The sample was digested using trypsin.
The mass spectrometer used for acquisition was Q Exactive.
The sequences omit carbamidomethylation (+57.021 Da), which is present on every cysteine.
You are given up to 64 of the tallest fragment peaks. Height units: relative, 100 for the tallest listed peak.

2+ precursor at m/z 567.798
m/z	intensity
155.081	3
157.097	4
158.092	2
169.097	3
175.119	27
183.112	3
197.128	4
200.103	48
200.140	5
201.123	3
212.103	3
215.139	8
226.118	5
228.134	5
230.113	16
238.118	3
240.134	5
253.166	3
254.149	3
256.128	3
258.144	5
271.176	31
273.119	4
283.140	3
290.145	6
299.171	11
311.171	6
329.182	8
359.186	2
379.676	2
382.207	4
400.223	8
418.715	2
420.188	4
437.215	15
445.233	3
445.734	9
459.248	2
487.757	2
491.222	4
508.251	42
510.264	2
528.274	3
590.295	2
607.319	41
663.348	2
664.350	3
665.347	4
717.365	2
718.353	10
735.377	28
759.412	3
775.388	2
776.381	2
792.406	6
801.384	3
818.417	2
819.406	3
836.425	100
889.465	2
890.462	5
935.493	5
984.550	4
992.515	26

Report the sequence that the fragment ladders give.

The precursor appears at m/z 567.798 with charge 2+; its neutral mass is 1133.581 Da.

y series, read from the C-terminus, starting from water plus a proton (19.018):
y1 175.119: +156.101 = R
y2 290.145: +115.026 = D
y3 437.215: +147.070 = F
y4 508.251: +71.036 = A
y5 607.319: +99.068 = V
y6 735.377: +128.058 = Q
y7 836.425: +101.048 = T
y8 935.493: +99.068 = V
y9 992.515: +57.022 = G
Taking the last y ion from MH+ leaves 142.07 = a mass that would fit A + A

We read the b series from the N-terminus, starting from a proton (1.007):
b ion 200.103: +199.096 = a gap consistent with A + Q
b ion 299.171: +99.068 = V
b ion 400.223: +101.052 = T
b ion 528.274: +128.051 = Q

Partial sequence: [142.07 Da]GVTQVAFDR.

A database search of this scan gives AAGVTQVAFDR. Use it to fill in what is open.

AA weighs 142.074, for the gap of 142.07.
The peptide's calculated mass is 1133.583 Da.

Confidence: high
Fragment annotation: {"internal GV": 157.097, "y(1)-NH3": 158.092, "y(1)": 175.119, "internal VT-H2O": 183.112, "b(3)": 200.103, "internal QV-CO": 200.140, "internal VT": 201.123, "internal TQ-H2O": 212.103, "internal QV": 228.134, "internal TQ": 230.113, "internal GVT-H2O": 240.134, "internal GVT": 258.144, "a(4)": 271.176, "y(2)-NH3": 273.119, "y(2)": 290.145, "b(4)": 299.171, "internal VTQ-H2O": 311.171, "internal VTQ": 329.182, "y(6)-H2O++": 359.186, "b(5)-H2O": 382.207, "b(5)": 400.223, "y(7)++": 418.715, "y(3)-NH3": 420.188, "y(3)": 437.215, "y(8)-H2O++": 459.248, "y(9)-H2O++": 487.757, "y(4)-NH3": 491.222, "y(4)": 508.251, "b(6)-H2O": 510.264, "b(6)": 528.274, "y(5)-NH3": 590.295, "y(5)": 607.319, "y(6)-H2O": 717.365, "y(6)-NH3": 718.353, "y(6)": 735.377, "y(7)-H2O": 818.417, "y(7)-NH3": 819.406, "y(7)": 836.425, "y(8)": 935.493, "y(9)": 992.515}